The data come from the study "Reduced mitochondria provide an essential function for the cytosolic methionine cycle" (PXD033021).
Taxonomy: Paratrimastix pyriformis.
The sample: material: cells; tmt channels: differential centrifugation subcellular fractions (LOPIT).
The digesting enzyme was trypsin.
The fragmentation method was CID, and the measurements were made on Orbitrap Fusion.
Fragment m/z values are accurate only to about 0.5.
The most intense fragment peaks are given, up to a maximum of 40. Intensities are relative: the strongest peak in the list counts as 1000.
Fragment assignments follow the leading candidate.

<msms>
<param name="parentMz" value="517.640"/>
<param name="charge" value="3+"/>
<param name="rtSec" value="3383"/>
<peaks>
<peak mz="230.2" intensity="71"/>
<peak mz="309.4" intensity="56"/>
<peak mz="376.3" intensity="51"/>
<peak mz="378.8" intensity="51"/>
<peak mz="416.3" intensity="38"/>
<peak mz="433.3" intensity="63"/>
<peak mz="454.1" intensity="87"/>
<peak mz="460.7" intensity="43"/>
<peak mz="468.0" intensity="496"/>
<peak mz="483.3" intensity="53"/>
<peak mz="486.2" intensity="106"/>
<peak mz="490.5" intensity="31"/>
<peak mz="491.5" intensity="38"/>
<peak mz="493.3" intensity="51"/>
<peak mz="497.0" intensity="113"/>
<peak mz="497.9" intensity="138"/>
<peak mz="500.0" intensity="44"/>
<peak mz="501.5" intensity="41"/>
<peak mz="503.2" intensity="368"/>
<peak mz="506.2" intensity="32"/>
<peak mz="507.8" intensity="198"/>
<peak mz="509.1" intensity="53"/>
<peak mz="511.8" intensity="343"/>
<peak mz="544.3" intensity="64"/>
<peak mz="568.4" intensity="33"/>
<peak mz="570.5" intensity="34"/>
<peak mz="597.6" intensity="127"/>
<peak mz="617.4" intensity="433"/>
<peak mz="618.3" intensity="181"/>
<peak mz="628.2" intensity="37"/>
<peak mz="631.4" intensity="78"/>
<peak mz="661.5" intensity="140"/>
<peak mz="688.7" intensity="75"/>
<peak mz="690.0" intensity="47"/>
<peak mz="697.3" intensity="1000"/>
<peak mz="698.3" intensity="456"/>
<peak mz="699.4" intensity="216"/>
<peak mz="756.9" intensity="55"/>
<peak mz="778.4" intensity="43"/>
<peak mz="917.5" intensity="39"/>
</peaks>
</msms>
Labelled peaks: 376.3 is y1, 433.3 is y2, 460.7 is y6++, 468.0 is b6++, 511.8 is precursor-H2O+++, 544.3 is b3, 568.4 is y8++, 617.4 is y4, 618.3 is y4 13C, 631.4 is b4, 778.4 is b5, 917.5 is b6-NH3
Call: (tmt)-SVQSFRPSGK(tmt)
Confidence: very strong, 99%
From protein: Uncharacterized protein (PAPYR_1820, A0ABQ8US93) | Residues: 87-96 | Residues the ladder does not order: S1-V2, P7-S8